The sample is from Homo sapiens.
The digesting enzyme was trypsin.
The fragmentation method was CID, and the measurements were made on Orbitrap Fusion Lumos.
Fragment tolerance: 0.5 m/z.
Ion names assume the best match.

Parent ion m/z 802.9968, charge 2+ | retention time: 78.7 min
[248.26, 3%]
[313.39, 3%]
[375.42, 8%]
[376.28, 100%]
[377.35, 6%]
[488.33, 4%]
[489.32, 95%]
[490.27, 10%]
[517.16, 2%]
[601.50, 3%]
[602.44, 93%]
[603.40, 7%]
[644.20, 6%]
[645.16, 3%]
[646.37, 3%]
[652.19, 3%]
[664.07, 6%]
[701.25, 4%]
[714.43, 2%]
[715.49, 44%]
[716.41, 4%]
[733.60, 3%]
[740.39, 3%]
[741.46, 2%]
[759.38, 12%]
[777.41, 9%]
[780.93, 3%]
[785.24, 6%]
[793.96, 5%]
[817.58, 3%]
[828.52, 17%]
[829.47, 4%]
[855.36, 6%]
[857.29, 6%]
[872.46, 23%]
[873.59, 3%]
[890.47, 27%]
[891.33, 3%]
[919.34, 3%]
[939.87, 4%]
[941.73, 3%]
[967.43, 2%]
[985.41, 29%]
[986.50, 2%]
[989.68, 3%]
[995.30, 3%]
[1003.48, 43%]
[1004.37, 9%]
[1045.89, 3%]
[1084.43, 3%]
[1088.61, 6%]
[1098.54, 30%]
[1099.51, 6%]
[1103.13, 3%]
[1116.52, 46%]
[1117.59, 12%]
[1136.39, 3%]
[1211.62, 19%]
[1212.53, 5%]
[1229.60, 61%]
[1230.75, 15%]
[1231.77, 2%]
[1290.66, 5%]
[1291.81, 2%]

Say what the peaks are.
| m/z | ion |
|---|---|
| 376.28 | y1 +K(tmt) |
| 489.32 | y2 +L |
| 602.44 | y3 +I |
| 715.49 | y4 +I |
| 828.52 | y5 +L |
| 941.73 | y6 +L |
| 517.16 | b5 |
| 777.41 | b7 +FL |
| 890.47 | b8 +L |
| 1003.48 | b9 +I |
| 1116.52 | b10 +I |
| 1229.60 | b11 +L |
| 759.38 | b7-H2O |
| 872.46 | b8-H2O |
| 985.41 | b9-H2O |
| 1098.54 | b10-H2O |
| 1211.62 | b11-H2O |
| 793.96 | precursor-H2O++ |
| 377.35 | y1 M+1 |
| 490.27 | y2 M+1 |
| 603.40 | y3 M+1 |
| 716.41 | y4 M+1 |
| 829.47 | y5 M+1 |
| 873.59 | b8-H2O M+1 |
| 891.33 | b8 M+1 |
| 1004.37 | b9 M+1 |
| 1117.59 | b10 M+1 |
| 1212.53 | b11-H2O M+1 |
| 1230.75 | b11 M+1 |

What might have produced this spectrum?
SVQSDFLLIILK(tmt) [almost certain, 99%]

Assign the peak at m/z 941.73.
The identity of the m/z 941.73 peak is y6: the last 6 residues (LLIILK), charge 1+.

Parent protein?
ATP-dependent RNA helicase DHX29 (DHX29, Q7Z478), residues 708 to 719.

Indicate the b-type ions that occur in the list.
b5, b7, b8, b9, b10 and b11.